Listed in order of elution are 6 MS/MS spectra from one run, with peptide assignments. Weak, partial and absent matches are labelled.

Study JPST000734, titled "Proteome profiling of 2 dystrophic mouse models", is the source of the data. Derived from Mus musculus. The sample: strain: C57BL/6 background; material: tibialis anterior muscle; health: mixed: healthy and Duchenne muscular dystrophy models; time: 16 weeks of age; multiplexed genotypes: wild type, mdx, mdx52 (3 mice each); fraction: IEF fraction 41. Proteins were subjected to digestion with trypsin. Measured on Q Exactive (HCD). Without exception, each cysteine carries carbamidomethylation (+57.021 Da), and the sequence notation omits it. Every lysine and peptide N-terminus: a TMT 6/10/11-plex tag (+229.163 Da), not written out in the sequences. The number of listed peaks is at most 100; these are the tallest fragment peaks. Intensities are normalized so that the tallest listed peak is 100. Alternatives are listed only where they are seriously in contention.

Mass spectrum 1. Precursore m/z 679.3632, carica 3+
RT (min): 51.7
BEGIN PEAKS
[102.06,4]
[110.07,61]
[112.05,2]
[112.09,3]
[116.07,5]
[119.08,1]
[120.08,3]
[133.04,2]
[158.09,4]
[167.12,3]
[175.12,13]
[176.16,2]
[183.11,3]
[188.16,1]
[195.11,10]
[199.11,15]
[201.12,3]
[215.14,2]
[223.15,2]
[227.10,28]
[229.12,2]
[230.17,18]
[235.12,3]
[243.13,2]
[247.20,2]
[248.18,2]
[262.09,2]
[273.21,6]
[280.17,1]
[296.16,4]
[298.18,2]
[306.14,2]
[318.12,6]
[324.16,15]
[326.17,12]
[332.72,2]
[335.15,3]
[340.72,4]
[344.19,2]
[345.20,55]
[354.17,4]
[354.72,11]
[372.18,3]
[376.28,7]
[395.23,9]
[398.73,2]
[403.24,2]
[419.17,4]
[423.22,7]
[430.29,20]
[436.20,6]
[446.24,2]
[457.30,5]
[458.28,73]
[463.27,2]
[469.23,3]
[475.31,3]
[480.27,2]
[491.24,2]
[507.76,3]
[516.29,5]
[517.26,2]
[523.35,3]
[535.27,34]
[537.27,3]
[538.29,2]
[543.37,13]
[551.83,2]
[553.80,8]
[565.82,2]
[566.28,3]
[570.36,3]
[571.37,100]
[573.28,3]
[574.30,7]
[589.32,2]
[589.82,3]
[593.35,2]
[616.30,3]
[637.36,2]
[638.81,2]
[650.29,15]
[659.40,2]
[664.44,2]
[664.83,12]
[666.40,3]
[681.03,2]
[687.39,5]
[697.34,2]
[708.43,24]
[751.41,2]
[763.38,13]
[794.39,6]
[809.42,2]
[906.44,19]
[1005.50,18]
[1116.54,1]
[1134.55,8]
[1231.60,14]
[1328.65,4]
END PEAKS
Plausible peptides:
1) DILHPPEVE[Methyl]LDVTCR, fairly confident, 90%
Molecular formula: C86[13C]4H147N22[15N]O28S; Precursor mass error: +3.3 ppm; Cleavages seen: 14 of 14
Peak assignments: {"y1": 175.12, "y2": 335.15, "y3": 436.20, "y4": 535.27, "y5": 650.29, "y6": 763.38, "y7": 906.44, "y8": 1005.50, "y9": 1134.55, "y10": 1231.60, "y10^2": 616.30, "y11": 1328.65, "y11^2": 664.83, "b1": 345.20, "b2": 458.28, "b3": 571.37, "b4": 708.43, "b4^2": 354.72, "b5^2": 403.24, "b7^2": 516.29, "b8^2": 565.82, "b9^2": 637.36, "b11^2": 751.41, "y1-NH3": 158.09, "y2-NH3": 318.12, "y3-NH3": 419.17, "y4-H2O": 517.26, "y9-H2O": 1116.54, "a2": 430.29, "a3": 543.37, "int(PP-CO)": 167.12, "int(VT-H2O)": 183.11, "int(PP)": 195.11, "int(PE-CO)": 199.11, "int(VT)": 201.12, "int(VE[Methyl]-CO)": 215.14, "int(PE)": 227.10, "int(EV)": 229.12, "int(HP)": 235.12, "int(VE[Methyl])": 243.13, "int(TC)": 262.09, "int(PPE-H2O)": 306.14, "int(PPE)": 324.16, "int(PEV)": 326.17, "int(EVE[Methyl]-H2O)": 354.17, "int(EVE[Methyl])": 372.18, "int(PPEV)": 423.22, "int(PEVE[Methyl])": 469.23, "int(PPEVE[Methyl])": 566.28, "int(PEVE[Methyl]LD)": 697.34, "imm E": 102.06, "imm H": 110.07, "imm R-NH3": 112.09, "imm C(cam)": 133.04, "whole tag": 230.17}

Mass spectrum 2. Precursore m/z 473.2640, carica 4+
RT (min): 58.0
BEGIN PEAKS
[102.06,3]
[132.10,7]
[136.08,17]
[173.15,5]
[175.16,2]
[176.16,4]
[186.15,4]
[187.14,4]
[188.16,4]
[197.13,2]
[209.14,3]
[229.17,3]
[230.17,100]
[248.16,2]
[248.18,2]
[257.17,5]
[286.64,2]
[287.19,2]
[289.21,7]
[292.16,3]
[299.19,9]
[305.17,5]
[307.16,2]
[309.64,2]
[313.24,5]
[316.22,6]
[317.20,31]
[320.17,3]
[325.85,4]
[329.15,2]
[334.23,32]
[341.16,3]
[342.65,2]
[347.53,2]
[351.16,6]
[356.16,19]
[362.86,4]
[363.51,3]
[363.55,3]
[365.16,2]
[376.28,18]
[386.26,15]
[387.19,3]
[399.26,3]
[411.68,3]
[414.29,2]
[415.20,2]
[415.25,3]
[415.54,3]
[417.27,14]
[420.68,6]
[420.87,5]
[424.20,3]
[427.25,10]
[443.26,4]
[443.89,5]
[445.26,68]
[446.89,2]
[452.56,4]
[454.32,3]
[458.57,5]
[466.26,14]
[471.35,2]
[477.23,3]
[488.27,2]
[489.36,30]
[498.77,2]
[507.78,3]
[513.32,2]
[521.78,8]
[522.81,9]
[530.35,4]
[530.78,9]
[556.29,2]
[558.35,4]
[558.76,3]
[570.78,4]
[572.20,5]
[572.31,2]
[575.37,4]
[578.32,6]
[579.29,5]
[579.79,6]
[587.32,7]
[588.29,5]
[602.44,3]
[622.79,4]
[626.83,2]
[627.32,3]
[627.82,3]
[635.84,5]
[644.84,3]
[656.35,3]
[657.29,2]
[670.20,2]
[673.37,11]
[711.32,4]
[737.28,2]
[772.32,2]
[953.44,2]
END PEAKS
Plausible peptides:
1) SQIDELYATIKI and a calcium ion in place of two protons (+37.947 Da), position not fixed by the fragments, fairly confident, 90%
Peak assignments: {"y1": 132.10, "y2": 489.36, "y3": 602.44, "b1": 317.20, "b2": 445.26, "b3": 558.35, "b4": 711.32, "b6": 953.44, "y2-H2O": 471.35, "b2-H2O": 427.25, "a1": 289.21, "a2": 417.27, "a3": 530.35, "imm E": 102.06, "imm Y": 136.08, "whole tag": 230.17}

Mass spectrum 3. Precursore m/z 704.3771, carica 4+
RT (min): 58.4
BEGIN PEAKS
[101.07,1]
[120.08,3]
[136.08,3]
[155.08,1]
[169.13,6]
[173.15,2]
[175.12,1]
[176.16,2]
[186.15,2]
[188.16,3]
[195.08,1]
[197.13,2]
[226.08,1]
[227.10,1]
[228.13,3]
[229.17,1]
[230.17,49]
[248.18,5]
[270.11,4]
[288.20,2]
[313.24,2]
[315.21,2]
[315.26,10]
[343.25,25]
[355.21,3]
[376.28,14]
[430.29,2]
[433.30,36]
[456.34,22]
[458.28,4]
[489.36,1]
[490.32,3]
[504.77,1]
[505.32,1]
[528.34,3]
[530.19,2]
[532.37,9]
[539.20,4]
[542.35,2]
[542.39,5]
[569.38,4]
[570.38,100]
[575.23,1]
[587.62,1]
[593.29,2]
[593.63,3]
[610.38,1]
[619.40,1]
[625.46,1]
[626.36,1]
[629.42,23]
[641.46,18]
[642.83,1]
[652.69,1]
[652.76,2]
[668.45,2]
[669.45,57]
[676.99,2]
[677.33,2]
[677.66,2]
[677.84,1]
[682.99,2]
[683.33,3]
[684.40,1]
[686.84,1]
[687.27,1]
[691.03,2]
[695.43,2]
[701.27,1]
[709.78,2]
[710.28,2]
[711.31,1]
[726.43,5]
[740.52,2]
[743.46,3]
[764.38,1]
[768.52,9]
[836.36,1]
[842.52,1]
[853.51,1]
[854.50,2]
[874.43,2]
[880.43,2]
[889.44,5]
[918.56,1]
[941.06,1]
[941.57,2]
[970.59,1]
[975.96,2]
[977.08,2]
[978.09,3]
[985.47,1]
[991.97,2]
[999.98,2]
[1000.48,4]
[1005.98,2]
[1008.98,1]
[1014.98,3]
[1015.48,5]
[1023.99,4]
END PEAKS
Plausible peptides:
1) IINVVPGDSGVYSFEVQNPVGK, carrying a potassium ion in place of a proton (+37.956 Da) at an undetermined site, fairly confident, 90%
Peak assignments: {"y1": 376.28, "y2": 433.30, "y3": 532.37, "y4": 629.42, "y4^2": 315.21, "y5": 743.46, "y7": 970.59, "y9^2": 642.83, "y14^2": 889.44, "y17^2": 1023.99, "b1": 343.25, "b2": 456.34, "b3": 570.38, "b4": 669.45, "b5": 768.52, "y5-NH3": 726.43, "y6-NH3": 854.50, "y10-NH3^2": 677.84, "y14-H2O^2": 880.43, "y17-H2O^2": 1014.98, "y17-NH3^2": 1015.48, "a1": 315.26, "a3": 542.39, "a4": 641.46, "a5": 740.52, "int(PG)": 155.08, "int(VP-CO)": 169.13, "int(VP)": 197.13, "int(IN)": 228.13, "int(PGD)": 270.11, "imm Q": 101.07, "imm F": 120.08, "imm Y": 136.08, "whole tag": 230.17}

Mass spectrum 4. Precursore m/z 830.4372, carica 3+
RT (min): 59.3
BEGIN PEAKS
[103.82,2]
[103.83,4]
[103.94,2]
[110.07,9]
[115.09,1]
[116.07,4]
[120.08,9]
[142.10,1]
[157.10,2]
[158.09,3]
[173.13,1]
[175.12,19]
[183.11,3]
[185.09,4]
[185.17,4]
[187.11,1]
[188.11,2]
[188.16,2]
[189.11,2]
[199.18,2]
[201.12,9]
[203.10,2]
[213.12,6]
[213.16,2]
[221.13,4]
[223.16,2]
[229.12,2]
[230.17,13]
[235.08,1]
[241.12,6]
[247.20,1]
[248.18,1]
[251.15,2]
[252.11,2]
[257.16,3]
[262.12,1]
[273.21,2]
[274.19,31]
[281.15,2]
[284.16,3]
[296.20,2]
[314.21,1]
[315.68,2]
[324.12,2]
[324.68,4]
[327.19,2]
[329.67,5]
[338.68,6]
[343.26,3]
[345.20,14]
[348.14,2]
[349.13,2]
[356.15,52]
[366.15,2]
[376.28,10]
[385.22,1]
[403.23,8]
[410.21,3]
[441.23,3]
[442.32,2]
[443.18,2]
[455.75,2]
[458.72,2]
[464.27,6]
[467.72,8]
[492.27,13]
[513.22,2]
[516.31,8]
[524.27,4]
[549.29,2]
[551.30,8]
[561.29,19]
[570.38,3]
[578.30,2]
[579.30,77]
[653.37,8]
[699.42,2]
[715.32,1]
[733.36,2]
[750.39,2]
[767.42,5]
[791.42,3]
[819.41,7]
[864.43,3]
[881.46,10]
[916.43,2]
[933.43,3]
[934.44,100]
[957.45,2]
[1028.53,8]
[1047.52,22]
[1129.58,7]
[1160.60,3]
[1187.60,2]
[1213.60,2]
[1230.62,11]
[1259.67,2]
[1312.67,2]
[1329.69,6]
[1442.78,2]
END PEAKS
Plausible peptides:
1) DFSPE[Methyl]DIIVTTFNNHIEVR, fairly confident, 90%
Molecular formula: C109[13C]4H174N27[15N]O35; Precursor mass error: +3.9 ppm; Cleavages seen: 17 of 18
Peak assignments: {"y1": 175.12, "y2": 274.19, "y3": 403.23, "y4": 516.31, "y5": 653.37, "y5^2": 327.19, "y6": 767.42, "y7": 881.46, "y7^2": 441.23, "y8": 1028.53, "y9": 1129.58, "y10": 1230.62, "y11": 1329.69, "y12": 1442.78, "b1": 345.20, "b2": 492.27, "b3": 579.30, "b5": 819.41, "b6": 934.44, "b7": 1047.52, "b8": 1160.60, "b9": 1259.67, "y1-NH3": 158.09, "y2-NH3": 257.16, "y3-H2O": 385.22, "y6-NH3": 750.39, "y7-NH3": 864.43, "y10-NH3": 1213.60, "y11-NH3": 1312.67, "b3-H2O": 561.29, "b6-H2O": 916.43, "a2": 464.27, "a3": 551.30, "a5": 791.42, "int(SP-CO)": 157.10, "int(VT-CO)": 173.13, "int(VT-H2O)": 183.11, "int(SP)": 185.09, "int(IV-CO)": 185.17, "int(VT)": 201.12, "int(TT)": 203.10, "int(PE[Methyl]-CO)": 213.12, "int(IV)": 213.16, "int(HI-CO)": 223.16, "int(DI)": 229.12, "int(PE[Methyl])": 241.12, "int(HI)": 251.15, "int(NH)": 252.11, "int(FN)": 262.12, "int(IVT-H2O)": 296.20, "int(IVT)": 314.21, "int(PE[Methyl]D)": 356.15, "int(NNH)": 366.15, "int(SPE[Methyl]D)": 443.18, "int(FNNH)": 513.22, "imm H": 110.07, "imm F": 120.08, "whole tag": 230.17}

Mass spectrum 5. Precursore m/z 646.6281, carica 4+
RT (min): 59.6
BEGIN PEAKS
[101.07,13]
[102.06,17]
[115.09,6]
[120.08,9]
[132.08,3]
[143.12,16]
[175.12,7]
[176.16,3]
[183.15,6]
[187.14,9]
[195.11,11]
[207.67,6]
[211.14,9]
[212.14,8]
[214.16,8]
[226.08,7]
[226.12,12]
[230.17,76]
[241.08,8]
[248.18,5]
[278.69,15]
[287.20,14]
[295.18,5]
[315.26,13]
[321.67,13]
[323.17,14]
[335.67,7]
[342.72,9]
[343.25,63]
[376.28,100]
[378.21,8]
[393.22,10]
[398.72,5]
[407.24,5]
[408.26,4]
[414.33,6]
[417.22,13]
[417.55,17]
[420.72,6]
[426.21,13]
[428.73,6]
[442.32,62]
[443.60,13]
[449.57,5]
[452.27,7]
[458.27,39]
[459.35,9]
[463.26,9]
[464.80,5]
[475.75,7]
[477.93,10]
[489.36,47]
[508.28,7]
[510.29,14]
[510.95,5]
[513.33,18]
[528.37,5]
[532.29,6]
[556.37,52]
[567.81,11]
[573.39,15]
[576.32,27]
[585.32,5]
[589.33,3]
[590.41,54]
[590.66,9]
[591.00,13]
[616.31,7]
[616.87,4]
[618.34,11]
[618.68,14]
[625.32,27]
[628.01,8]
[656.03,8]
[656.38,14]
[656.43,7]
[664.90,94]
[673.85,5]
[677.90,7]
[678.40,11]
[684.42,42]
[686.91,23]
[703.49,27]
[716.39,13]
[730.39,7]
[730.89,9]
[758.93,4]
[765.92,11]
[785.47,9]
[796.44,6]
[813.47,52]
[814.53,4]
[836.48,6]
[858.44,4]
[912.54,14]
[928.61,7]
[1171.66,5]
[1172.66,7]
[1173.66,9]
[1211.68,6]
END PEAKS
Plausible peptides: unknown

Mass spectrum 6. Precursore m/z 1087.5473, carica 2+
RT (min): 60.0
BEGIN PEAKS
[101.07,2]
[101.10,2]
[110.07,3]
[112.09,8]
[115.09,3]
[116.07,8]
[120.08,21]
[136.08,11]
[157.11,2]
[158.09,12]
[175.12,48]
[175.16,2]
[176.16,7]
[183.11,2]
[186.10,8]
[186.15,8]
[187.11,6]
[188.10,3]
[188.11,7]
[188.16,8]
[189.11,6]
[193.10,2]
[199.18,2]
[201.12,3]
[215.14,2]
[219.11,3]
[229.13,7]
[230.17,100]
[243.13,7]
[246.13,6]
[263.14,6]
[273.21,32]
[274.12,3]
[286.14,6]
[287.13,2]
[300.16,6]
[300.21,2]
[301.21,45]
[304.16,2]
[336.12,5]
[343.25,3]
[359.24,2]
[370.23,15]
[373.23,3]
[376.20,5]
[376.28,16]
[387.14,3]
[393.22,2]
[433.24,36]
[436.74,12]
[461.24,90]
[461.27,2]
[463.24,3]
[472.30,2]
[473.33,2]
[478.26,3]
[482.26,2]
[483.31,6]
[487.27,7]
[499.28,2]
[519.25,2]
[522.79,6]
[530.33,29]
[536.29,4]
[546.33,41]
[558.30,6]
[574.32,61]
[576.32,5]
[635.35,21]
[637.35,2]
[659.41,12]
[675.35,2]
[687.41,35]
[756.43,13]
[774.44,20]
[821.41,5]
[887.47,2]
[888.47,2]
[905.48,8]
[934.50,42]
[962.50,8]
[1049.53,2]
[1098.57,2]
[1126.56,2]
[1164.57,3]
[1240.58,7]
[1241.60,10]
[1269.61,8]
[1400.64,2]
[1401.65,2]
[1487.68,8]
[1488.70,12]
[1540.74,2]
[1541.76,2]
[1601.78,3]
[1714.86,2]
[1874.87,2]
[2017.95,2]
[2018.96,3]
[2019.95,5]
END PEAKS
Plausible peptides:
1) ACLISMGYDLGEVE[Methyl]FAR, fairly confident, 90%
Molecular formula: C93[13C]4H153N22[15N]O29S2; Precursor mass error: +2.3 ppm; Cleavages seen: 14 of 16
Peak assignments: {"y1": 175.12, "y3": 393.22, "y4": 536.29, "y5": 635.35, "y7": 821.41, "y8": 934.50, "y9": 1049.53, "y11": 1269.61, "y12": 1400.64, "y13": 1487.68, "b1": 301.21, "b2": 461.24, "b3": 574.32, "b4": 687.41, "b5": 774.44, "b6": 905.48, "b7": 962.50, "b9": 1240.58, "y1-H2O": 157.11, "y1-NH3": 158.09, "y2-NH3": 229.13, "y3-NH3": 376.20, "y4-NH3": 519.25, "b5-H2O": 756.43, "b6-H2O": 887.47, "a1": 273.21, "a2": 433.24, "a3": 546.33, "a4": 659.41, "int(IS-H2O)": 183.11, "int(IS)": 201.12, "int(VE[Methyl]-CO)": 215.14, "int(FA)": 219.11, "int(VE[Methyl])": 243.13, "int(CL-CO)": 246.13, "int(CL)": 274.12, "int(DLG)": 286.14, "int(LGE)": 300.16, "int(GYD)": 336.12, "imm R-NH3": 112.09, "imm F": 120.08, "imm Y": 136.08, "whole tag": 230.17, "b9 isotope": 1241.60, "y12 isotope": 1401.65, "y13 isotope": 1488.70}